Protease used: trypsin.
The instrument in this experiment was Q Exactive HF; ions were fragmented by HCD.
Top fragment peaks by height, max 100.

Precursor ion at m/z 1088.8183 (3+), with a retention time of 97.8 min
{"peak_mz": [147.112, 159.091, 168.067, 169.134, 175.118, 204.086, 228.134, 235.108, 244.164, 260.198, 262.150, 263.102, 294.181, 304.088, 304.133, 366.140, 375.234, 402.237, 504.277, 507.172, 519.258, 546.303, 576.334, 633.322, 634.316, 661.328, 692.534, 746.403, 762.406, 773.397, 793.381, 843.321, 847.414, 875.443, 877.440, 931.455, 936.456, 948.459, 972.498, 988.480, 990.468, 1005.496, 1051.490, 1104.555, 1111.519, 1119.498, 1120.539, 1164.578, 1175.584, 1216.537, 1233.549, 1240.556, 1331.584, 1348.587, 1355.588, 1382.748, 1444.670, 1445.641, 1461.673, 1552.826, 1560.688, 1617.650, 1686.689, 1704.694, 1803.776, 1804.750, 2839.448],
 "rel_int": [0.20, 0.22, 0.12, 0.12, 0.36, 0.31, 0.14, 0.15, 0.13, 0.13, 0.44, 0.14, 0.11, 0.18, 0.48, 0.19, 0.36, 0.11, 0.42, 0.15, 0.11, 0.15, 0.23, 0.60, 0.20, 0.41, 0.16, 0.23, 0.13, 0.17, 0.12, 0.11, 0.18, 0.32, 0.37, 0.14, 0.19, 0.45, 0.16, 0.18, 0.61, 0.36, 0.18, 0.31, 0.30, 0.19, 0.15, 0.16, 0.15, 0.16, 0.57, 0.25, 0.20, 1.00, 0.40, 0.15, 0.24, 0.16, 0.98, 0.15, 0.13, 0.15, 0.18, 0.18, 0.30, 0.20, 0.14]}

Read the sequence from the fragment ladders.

The precursor m/z of 1088.8183 at charge 3+ translates to a neutral mass of 3263.433 Da.

Stepping through the y ions from the C-terminus, beginning from water plus a proton (19.018):
y1 175.118: +156.100 = R
y2 262.150: +87.032 = S
y3 375.234: +113.084 = L/I
y4 504.277: +129.043 = E
y5 633.322: +129.045 = E
y6 746.403: +113.081 = L/I
y7 875.443: +129.040 = E
y8 990.468: +115.025 = D
y9 1119.498: +129.030 = E
y10 1233.549: +114.051 = N
y11 1348.587: +115.038 = D
y12 1461.673: +113.086 = L/I
Going from the last y ion to the whole peptide (MH+): 1802.77 = residues left unassigned

With a proton (1.007) as the starting point, the b ladder from the N-terminus reads:
b(n) 546.303: +545.296 = residues left unassigned
b(n) 661.328: +115.025 = D
b(n) 847.414: +186.086 = W
b(n) 948.459: +101.045 = T
b(n) 1111.519: +163.060 = Y
b(n) 1240.556: +129.037 = E
b(n) 1355.588: +115.032 = D
b(n) 1803.776: +448.188 = residues left unassigned

Together the steps give [545.296 Da]DWTYED[448.188 Da]LDNEDELEELSR, with each open stretch written as its mass. L is written for L/I.

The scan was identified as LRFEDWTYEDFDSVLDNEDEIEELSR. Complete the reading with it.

Gap 545.296 -> LRFE (545.296)
Gap 448.188 -> FDSV (448.196)
The whole peptide comes to 3263.442 Da, against 3263.433 measured.

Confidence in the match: high, 99%
Ions assigned: imm(W) = 159.091, y1 = 175.118, internal DF-CO = 235.108, y2 = 262.150, internal DF = 263.102, y3 = 375.234, y4 = 504.277, internal EDFD = 507.172, b4 = 546.303, y5 = 633.322, b5 = 661.328, y6 = 746.403, b6 = 847.414, y7 = 875.443, b7 = 948.459, y8 = 990.468, b8 = 1111.519, y9 = 1119.498, y10-NH3 = 1216.537, y10 = 1233.549, b9 = 1240.556, y11 = 1348.587, b10 = 1355.588, y12 = 1461.673, b13-H2O = 1686.689, b13 = 1704.694, b14 = 1803.776